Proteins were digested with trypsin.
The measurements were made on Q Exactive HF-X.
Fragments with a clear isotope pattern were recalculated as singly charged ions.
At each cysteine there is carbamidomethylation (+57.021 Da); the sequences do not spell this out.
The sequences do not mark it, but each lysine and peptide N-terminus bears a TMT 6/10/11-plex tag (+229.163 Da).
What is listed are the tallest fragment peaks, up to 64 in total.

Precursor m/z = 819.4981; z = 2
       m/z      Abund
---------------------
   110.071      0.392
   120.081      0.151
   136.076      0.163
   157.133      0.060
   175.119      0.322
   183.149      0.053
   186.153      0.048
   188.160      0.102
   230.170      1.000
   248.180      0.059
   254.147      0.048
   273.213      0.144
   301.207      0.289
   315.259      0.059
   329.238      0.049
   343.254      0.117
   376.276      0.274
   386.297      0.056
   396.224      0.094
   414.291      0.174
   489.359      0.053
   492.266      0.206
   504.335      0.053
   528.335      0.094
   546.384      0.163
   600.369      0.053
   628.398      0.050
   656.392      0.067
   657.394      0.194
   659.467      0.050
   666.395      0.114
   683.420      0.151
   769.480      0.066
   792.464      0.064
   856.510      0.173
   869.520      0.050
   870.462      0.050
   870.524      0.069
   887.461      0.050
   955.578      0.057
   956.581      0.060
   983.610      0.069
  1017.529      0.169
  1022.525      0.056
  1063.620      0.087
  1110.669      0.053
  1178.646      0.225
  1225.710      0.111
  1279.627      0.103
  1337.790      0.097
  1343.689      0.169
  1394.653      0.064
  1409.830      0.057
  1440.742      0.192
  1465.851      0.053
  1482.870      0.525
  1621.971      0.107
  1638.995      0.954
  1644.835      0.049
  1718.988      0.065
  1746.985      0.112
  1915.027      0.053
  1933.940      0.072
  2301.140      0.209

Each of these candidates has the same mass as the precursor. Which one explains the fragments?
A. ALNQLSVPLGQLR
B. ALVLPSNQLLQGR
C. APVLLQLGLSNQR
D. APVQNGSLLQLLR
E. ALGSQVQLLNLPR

A - ALNQLSVPLGQLR.

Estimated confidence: very high, 99%
Fragment ions:
y(1)	175.119
y(6)	683.420
y(8)	869.520
y(10)	1110.669
y(12)	1337.790
b(1)	301.207
b(2)	414.291
b(3)	528.335
b(4)	656.392
b(5)	769.480
b(6)	856.510
b(7)	955.578
y(6)-NH3	666.395
a(1)	273.213
a(2)	386.297
a(4)	628.398
int. PLGQ	396.224
whole tag	230.170
b(7) isotope	956.581